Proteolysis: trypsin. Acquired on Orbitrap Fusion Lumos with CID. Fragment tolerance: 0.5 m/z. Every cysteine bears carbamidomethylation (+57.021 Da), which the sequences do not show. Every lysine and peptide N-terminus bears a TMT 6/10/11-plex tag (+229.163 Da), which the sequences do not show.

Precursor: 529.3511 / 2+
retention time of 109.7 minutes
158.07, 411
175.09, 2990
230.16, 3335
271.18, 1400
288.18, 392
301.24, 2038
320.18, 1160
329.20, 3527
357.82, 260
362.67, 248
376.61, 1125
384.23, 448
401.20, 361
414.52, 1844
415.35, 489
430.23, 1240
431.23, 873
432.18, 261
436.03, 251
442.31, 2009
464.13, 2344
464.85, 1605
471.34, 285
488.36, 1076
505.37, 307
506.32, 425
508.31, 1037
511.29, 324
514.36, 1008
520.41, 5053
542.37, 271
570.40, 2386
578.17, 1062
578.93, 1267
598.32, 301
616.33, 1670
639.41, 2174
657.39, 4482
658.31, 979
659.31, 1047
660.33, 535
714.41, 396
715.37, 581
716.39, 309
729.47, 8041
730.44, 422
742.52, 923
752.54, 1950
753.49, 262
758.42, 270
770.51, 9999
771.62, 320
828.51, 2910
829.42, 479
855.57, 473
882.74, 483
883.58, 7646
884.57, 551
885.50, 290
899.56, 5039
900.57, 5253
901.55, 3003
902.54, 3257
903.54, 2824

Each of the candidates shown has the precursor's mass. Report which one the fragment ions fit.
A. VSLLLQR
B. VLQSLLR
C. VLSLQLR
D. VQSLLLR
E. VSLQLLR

The answer is B, VLQSLLR.

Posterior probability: 0.99
Marked peaks: y1-NH3 (158.07), y1 (175.09), y2-NH3 (271.18), y2 (288.18), a1 (301.24), b1 (329.20), y3-NH3 (384.23), y3 (401.20), b2 (442.31), y4-NH3 (471.34), y4 (488.36), parent-H2O++ (520.41), a3 (542.37), b3 (570.40), y5-H2O (598.32), y5 (616.33), b4-H2O (639.41), b4 (657.39), b4 isotope (658.31), y6 (729.47), y6 isotope (730.44), a5 (742.52), b5-H2O (752.54), b5 (770.51), b5 isotope (771.62), a6 (855.57), b6 (883.58), b6 isotope (884.57)